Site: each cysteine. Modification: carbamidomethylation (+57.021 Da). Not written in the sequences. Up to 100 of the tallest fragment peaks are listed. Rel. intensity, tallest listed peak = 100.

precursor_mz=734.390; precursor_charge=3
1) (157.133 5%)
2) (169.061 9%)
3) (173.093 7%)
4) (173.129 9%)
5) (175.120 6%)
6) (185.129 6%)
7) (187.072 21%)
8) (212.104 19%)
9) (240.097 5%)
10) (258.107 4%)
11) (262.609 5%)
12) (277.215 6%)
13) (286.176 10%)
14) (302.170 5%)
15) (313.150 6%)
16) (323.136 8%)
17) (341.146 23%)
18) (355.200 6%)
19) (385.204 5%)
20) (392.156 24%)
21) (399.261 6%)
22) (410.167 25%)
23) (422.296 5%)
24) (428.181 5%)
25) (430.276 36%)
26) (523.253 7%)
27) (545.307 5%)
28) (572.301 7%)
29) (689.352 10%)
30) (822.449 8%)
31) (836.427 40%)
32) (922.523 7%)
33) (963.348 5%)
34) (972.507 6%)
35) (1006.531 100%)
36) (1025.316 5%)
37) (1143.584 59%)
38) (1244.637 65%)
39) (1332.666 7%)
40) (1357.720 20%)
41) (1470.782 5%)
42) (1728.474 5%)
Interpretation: EGATSITALLTHGIFSGDAIAR (99%)
Theoretical neutral mass: 2200.1488 Da | Matched intensity: 73% | Neutral mass: 2200.148 Da
Fragment ions:
157.133: AL-CO internal
169.061: b2-H2O
173.093: AT internal
175.120: y1
185.129: AL internal
187.072: b2
240.097: b3-H2O
258.107: b3
286.176: ITA internal
302.170: TSI internal
341.146: b4-H2O
399.261: ITAL internal
428.181: b5-H2O
430.276: y4
545.307: y5
572.301: y11^2
689.352: y7
836.427: y8
1006.531: y10
1143.584: y11
1244.637: y12
1357.720: y13
1470.782: y14

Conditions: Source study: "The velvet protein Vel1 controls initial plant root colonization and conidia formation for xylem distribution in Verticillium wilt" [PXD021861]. Sample: Verticillium dahliae JR2. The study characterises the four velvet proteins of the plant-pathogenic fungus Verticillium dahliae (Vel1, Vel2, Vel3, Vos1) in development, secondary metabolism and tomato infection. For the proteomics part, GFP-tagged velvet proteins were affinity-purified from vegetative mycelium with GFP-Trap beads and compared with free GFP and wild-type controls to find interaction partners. Mycelium grown 72 h in potato dextrose medium; lysate GFP-Trap pull-down, glycine elution, chloroform-methanol precipitation, RapiGest, trypsin digestion, StageTip cleanup; nanoLC on PepMap C18 50 cm column, Q Exactive HF, HCD, label-free quantification. Recorded for this sample: strain: JR2; material: mycelium; medium: potato dextrose medium; time: 72 h growth; extract: GFP-Trap affinity pull-down. The proteins were cleaved with trypsin. Instrument | Q Exactive HF. These are deconvoluted peaks, so an ion of higher charge, the precursor included, can appear at its 1+ m/z.